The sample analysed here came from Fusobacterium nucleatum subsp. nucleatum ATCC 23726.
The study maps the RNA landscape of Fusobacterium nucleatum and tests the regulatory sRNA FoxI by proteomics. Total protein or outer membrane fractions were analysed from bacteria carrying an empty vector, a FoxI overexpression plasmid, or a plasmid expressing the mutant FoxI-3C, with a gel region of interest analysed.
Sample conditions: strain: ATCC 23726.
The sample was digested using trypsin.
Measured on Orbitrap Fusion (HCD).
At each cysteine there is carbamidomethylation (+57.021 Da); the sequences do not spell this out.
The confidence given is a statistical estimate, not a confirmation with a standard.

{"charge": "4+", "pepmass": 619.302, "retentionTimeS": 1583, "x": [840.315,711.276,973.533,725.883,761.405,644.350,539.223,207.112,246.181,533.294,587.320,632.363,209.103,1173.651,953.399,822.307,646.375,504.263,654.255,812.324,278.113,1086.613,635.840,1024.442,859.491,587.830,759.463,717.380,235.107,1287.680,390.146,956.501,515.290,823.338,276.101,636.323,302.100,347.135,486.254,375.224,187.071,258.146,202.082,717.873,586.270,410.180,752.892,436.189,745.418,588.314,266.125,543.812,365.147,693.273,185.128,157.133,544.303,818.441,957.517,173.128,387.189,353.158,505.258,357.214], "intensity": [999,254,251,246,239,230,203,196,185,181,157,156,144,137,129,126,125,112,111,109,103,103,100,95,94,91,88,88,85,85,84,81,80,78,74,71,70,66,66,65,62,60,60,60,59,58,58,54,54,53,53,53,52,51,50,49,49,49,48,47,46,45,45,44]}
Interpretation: AHGSGEN[Deamidated]GEIAYNSLNNIKEEVK
Estimated probability: 98%
PTMs: deamidation on N7
Theoretical neutral mass: 2473.1721 Da
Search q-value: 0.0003
Taxon: Fusobacterium nucleatum
Fragment annotation: 246.181 (y2), 375.224 (y3), 504.263 (y4), 632.363 (y5), 859.491 (y7), 973.533 (y8), 1086.613 (y9), 543.812 (y9^2+), 1173.651 (y10), 1287.680 (y11), 644.350 (y11^2+), 725.883 (y12^2+), 761.405 (y13^2+), 209.103 (b2), 266.125 (b3), 353.158 (b4), 410.180 (b5), 539.223 (b6), 654.255 (b7), 711.276 (b8), 840.315 (b9), 953.399 (b10), 1024.442 (b11), 357.214 (y3-H2O), 486.254 (y4-H2O), 956.501 (y8-NH3), 635.840 (y11-NH3^2+), 752.892 (y13-NH3^2+), 347.135 (b8-H2O^2+), 822.307 (b9-H2O), 812.324 (a9), 157.133 (internal IA-CO), 185.128 (internal IA), 187.071 (internal GE), 202.082 (internal NS), 207.112 (internal AY-CO), 235.107 (internal AY), 258.146 (internal KE), 278.113 (internal YN), 302.100 (internal GEN[Deamidated]), 365.147 (internal YNS), 387.189 (internal KEE)